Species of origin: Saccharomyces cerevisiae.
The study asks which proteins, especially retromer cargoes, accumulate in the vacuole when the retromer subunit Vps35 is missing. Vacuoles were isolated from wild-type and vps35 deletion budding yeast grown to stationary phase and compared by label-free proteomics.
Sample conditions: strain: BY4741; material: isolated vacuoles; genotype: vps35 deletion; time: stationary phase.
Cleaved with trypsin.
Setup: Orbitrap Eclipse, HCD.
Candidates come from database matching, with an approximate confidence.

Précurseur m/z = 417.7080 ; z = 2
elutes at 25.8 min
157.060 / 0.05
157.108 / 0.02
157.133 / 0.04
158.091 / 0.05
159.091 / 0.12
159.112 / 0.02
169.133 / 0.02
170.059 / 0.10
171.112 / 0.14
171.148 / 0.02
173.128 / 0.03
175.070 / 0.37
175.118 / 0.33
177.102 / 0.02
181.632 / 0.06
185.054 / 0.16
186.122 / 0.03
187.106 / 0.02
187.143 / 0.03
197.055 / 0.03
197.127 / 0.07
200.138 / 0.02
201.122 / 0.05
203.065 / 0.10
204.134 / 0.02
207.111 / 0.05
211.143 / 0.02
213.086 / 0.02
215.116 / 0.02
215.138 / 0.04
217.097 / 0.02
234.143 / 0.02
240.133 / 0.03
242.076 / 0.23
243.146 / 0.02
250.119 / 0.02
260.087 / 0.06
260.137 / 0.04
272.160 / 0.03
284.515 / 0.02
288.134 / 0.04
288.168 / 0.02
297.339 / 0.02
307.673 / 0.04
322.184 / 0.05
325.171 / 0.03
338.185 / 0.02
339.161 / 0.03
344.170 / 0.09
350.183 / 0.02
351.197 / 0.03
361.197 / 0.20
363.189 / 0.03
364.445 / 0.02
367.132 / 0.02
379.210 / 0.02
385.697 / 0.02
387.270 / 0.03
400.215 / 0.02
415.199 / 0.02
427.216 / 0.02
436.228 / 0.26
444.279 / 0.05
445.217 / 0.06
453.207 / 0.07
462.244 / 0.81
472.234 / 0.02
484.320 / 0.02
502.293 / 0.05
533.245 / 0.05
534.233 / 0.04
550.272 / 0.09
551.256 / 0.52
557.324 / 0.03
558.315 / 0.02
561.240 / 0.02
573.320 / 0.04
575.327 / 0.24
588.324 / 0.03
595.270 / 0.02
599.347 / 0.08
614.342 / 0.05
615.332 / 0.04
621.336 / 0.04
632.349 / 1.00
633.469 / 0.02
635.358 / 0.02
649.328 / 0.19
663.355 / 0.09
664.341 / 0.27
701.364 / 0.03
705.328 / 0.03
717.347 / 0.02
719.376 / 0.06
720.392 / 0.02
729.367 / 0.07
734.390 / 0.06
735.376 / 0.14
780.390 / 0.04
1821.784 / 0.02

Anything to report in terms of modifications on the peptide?
No.

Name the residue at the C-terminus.
Arginine, i.e. R.

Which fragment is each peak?
* 175.118 = y1
* 361.197 = y2
* 462.244 = y3
* 575.327 = y4
* 288.168 = y4²⁺
* 632.349 = y5
* 719.376 = y6
* 203.065 = b2
* 260.087 = b3
* 157.108 = y1-H2O
* 158.091 = y1-NH3
* 344.170 = y2-NH3
* 445.217 = y3-NH3
* 614.342 = y5-H2O
* 307.673 = y5-H2O²⁺
* 701.364 = y6-H2O
* 185.054 = b2-H2O
* 242.076 = b3-H2O
* 175.070 = a2
* 171.112 = int GL
* 187.143 = int LT-CO
* 197.127 = int LT-H2O
* 215.138 = int LT
* 260.137 = int TW-CO
* 272.160 = int GLT
* 288.134 = int TW
* 159.091 = immonium W

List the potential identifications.
DSGLTWR - 99%

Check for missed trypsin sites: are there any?
Zero missed sites.

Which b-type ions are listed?
b2 and b3.

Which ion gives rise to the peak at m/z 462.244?
The m/z 462.244 peak is y3, meaning the last 3 residues (TWR), charge 1+.